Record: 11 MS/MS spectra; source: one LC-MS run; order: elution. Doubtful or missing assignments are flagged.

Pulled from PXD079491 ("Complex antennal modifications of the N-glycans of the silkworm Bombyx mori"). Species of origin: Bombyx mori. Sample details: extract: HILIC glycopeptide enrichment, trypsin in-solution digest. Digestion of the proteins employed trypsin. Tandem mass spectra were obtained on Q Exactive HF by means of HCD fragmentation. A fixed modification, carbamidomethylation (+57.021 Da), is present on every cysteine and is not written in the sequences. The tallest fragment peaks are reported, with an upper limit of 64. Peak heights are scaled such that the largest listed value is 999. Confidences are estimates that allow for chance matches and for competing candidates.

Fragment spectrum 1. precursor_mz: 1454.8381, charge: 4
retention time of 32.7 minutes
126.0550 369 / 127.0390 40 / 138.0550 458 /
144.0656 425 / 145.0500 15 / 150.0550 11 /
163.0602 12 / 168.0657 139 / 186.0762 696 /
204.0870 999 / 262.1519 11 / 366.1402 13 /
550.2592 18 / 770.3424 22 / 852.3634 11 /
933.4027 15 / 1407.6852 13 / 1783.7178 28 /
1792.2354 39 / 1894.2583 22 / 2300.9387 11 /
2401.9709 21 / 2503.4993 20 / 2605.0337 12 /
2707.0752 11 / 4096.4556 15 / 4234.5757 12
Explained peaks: no ion series assigned
Top candidate: no peptide assigned

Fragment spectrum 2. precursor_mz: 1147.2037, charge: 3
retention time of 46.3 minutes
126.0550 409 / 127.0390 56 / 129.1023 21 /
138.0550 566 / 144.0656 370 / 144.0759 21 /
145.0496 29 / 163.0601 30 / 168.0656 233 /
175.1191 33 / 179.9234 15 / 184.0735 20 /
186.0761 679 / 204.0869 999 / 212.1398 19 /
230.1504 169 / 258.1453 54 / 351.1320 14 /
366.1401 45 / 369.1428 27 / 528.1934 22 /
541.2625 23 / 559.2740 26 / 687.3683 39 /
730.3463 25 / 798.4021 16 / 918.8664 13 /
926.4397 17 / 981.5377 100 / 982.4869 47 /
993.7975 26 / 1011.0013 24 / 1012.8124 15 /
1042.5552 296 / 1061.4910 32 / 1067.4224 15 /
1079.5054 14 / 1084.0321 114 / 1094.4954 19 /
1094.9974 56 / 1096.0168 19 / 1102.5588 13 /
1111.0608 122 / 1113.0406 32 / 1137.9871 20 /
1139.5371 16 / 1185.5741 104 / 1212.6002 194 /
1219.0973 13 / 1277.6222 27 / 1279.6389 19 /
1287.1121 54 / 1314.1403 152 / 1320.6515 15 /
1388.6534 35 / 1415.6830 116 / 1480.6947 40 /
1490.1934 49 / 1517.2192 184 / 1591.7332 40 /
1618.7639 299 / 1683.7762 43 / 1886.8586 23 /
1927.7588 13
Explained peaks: no ion series assigned
Top candidate: no peptide assigned

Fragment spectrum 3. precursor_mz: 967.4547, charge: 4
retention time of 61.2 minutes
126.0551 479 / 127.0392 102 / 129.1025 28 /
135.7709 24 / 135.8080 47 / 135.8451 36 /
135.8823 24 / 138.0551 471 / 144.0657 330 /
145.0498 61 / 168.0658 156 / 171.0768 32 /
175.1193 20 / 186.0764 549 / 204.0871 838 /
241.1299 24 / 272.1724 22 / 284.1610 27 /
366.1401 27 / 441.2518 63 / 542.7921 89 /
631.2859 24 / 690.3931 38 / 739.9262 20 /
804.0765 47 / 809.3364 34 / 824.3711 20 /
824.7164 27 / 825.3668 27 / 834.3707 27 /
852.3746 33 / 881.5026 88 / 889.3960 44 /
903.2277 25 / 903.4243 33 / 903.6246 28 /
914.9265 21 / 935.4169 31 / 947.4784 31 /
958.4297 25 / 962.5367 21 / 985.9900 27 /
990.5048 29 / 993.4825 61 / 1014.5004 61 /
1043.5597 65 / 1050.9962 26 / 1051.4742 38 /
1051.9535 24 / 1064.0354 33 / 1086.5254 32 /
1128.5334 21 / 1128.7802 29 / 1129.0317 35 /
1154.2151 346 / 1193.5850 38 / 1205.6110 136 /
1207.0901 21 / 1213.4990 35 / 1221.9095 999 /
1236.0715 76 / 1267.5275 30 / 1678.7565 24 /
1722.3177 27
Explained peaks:
- y18++, 993.4825
- y2, 272.1724
- y9, 1128.5334
- y23++, 1207.0901
- y1, 175.1193
Top candidate: YSFYREMSYNIDALGAGGSVDETVIYSQDSYLPR
Conf.: 0.35
Lower-ranked matches: anything else (0.65)

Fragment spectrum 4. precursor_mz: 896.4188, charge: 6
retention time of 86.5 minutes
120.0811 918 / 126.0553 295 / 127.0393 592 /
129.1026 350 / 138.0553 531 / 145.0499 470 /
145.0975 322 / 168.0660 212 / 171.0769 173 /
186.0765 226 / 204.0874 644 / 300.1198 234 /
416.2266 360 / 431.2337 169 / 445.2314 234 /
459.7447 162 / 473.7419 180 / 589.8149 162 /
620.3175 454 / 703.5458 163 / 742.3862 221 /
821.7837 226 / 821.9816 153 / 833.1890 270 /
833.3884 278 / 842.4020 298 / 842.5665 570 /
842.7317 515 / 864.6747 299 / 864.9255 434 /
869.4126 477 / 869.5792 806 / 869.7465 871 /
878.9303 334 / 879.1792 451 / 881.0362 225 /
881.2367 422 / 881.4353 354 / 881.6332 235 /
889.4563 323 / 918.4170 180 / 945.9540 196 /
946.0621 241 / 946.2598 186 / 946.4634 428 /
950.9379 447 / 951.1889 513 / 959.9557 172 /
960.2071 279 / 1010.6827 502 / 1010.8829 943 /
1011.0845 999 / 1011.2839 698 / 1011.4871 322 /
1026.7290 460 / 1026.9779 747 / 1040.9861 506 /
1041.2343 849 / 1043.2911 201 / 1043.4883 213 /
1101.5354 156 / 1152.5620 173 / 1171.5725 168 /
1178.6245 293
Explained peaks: no ion series assigned
Top candidate: no peptide assigned

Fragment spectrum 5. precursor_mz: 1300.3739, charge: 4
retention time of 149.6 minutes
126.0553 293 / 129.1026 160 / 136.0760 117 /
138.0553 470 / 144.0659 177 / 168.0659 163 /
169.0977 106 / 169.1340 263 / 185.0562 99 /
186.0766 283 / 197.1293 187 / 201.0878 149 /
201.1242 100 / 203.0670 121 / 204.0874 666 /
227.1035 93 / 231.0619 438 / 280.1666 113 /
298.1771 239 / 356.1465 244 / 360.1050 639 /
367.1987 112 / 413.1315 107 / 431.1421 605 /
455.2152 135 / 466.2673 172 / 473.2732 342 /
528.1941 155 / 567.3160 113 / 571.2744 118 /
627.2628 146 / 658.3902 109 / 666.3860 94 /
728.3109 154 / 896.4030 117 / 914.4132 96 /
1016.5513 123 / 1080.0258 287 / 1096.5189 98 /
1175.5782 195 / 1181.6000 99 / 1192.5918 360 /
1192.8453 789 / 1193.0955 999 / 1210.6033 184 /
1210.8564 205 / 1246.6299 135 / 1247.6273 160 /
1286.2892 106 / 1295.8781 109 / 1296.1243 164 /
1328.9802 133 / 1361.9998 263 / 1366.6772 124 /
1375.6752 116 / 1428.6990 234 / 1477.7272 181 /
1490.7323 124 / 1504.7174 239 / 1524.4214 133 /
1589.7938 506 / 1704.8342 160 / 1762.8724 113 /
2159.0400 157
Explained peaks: no ion series assigned
Top candidate: none found

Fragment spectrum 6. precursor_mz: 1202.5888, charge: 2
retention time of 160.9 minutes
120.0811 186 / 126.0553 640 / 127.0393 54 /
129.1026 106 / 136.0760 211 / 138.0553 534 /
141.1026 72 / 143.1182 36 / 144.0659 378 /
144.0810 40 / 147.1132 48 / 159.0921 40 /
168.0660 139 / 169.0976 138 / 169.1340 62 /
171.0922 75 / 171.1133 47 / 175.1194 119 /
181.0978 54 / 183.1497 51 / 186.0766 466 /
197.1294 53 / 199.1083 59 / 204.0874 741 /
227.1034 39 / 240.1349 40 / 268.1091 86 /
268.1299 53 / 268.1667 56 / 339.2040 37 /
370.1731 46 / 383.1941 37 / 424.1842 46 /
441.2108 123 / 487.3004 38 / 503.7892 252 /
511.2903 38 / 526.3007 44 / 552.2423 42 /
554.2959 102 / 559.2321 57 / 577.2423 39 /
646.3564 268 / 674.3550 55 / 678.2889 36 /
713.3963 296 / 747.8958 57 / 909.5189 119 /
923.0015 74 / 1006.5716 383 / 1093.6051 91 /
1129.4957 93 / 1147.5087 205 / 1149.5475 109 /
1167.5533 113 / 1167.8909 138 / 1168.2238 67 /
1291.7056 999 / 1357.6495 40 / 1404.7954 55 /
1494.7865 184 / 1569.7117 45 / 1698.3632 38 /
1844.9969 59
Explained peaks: no ion series assigned
Top candidate: no reliable match

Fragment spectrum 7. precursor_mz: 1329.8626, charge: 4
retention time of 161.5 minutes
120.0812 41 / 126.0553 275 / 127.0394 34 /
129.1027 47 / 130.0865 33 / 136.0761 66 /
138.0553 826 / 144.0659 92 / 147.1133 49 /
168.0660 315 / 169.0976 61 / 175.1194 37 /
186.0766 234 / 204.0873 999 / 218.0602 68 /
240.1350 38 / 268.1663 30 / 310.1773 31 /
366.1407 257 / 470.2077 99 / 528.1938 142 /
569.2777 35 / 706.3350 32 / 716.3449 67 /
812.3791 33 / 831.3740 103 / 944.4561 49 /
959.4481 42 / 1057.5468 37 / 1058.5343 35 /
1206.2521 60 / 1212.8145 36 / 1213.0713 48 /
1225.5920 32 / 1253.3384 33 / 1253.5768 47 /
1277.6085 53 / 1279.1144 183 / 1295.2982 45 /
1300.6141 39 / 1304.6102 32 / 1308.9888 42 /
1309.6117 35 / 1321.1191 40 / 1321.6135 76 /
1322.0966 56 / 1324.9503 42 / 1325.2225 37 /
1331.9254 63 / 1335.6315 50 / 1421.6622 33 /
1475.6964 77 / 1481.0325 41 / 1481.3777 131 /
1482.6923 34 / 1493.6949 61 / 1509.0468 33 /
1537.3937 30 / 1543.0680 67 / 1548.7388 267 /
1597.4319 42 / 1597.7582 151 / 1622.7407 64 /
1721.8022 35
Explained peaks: no ion series assigned
Top candidate: unknown

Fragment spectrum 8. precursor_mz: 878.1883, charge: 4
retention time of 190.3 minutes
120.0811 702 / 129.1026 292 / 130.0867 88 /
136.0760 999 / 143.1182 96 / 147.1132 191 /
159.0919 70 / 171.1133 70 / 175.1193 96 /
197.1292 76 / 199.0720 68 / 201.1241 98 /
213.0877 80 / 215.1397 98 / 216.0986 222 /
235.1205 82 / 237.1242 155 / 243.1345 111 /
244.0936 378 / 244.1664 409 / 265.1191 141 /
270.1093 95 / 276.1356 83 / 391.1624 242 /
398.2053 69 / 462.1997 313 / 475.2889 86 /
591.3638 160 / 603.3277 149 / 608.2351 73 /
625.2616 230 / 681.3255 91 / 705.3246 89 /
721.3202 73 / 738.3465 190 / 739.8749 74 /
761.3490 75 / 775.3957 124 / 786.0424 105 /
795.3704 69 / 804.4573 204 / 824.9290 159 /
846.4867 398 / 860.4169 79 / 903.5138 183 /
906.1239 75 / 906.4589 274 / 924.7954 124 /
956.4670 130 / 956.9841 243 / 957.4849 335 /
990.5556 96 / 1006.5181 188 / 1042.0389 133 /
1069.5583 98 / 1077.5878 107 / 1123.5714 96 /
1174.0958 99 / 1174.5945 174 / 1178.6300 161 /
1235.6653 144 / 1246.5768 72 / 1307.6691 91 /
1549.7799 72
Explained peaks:
- immonium Y, 136.0760
- immonium F, 120.0811
- b8, 1006.5181
- b10++, 603.3277
- b9, 1077.5878
- y1, 175.1193
- y12++, 739.8749
- b2, 199.0720
Top candidate: [-17.0265]-QSQFKKYLAQSTYPSQYETQVERPYSVDR
Conf.: 0.30
Lower-ranked matches: anything else (0.70)

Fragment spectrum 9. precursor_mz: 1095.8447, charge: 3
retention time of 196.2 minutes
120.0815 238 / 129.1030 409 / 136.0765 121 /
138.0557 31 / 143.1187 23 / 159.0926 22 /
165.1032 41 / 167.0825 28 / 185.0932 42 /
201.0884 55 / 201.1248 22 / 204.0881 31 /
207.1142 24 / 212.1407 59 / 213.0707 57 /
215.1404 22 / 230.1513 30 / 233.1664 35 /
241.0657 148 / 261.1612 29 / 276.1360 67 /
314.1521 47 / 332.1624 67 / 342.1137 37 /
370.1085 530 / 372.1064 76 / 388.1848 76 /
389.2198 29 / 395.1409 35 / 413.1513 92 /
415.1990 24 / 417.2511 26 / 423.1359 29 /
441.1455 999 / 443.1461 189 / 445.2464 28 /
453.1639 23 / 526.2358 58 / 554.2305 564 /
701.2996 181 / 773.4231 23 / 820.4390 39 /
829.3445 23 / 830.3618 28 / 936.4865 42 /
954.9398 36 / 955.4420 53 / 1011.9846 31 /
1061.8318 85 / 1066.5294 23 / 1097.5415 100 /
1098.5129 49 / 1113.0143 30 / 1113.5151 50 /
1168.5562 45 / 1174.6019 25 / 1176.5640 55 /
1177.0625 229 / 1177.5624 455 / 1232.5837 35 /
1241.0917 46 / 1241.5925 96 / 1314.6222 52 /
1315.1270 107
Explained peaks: no ion series assigned
Top candidate: none found

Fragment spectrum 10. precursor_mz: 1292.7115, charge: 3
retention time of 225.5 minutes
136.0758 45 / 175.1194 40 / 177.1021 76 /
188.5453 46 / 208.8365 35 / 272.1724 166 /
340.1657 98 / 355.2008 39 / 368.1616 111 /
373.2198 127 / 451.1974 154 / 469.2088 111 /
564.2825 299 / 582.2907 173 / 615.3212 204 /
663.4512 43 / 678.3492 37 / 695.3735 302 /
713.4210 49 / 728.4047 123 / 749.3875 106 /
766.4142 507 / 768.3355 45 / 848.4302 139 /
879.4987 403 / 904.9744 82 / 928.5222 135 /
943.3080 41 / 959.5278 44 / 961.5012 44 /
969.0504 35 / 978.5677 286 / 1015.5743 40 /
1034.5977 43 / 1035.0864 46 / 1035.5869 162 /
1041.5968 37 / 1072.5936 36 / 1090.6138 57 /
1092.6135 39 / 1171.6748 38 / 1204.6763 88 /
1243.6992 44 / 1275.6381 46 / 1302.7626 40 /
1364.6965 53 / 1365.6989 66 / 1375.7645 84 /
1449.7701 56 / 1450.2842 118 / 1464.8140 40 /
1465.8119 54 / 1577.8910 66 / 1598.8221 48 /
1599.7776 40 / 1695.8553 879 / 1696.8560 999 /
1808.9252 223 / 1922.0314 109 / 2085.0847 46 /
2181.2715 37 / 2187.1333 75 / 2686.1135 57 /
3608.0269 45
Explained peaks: no ion series assigned
Top candidate: unassigned

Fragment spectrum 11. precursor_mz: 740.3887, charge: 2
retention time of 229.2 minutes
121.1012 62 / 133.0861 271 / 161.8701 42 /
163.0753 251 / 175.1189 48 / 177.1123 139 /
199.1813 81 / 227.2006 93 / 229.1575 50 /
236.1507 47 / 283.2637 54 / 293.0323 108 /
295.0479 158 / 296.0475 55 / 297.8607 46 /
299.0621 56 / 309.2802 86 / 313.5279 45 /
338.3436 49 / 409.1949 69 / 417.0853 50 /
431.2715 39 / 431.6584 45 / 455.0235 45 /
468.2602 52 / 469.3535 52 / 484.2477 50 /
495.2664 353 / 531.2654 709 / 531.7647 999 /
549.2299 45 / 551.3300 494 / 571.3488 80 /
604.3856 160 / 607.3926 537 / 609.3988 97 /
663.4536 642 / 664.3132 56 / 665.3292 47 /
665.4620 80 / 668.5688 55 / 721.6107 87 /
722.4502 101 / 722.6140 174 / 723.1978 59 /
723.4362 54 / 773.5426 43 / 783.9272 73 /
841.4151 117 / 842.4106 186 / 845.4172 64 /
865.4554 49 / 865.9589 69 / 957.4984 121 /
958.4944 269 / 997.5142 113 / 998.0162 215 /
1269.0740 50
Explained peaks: no ion series assigned
Top candidate: no reliable match